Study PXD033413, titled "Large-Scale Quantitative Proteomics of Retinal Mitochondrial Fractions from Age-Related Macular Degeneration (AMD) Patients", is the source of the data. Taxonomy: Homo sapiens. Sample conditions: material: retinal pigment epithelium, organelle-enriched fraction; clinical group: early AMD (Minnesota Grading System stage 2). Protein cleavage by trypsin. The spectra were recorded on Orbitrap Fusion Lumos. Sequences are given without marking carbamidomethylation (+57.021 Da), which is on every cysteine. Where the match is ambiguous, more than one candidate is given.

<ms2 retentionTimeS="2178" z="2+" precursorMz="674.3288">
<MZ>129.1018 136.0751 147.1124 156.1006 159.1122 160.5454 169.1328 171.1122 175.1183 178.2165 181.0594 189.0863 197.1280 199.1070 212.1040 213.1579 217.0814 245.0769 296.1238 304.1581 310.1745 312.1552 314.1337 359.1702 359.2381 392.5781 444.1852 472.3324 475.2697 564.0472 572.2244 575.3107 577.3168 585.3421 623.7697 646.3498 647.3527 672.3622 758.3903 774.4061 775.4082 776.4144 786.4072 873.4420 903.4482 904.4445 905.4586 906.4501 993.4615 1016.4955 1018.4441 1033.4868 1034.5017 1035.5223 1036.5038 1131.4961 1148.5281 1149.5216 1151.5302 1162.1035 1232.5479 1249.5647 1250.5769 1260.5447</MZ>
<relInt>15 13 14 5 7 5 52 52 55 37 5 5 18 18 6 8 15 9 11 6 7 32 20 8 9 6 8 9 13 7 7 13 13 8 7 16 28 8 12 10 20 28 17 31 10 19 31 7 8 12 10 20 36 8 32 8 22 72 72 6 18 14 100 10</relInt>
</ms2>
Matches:
1. PVDYSNSPEALR [0.99]
Calculated mass: 1346.6466 Da
Share of listed intensity explained: 31%
Bond coverage: 7 of 11
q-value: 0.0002
Source protein: Very long chain fatty acid elongase 1 (ELOVL1, Q9BW60)
Residues: 95-106
Protein's organism: Homo sapiens
Neutral mass: 1346.643 Da
Termini: one end was not made by the enzyme
Stretches of unproven order: P1-V2, S7-E9, A10-L11
Marked peaks: immonium Y 136.08, a2 169.13, y1 175.12, b2 197.13, SPE-18 internal 296.12, b3 312.16, SPE internal 314.13, y3 359.24, y6 672.36, y7 786.41, y8 873.44, y9 1036.50, y10 1151.53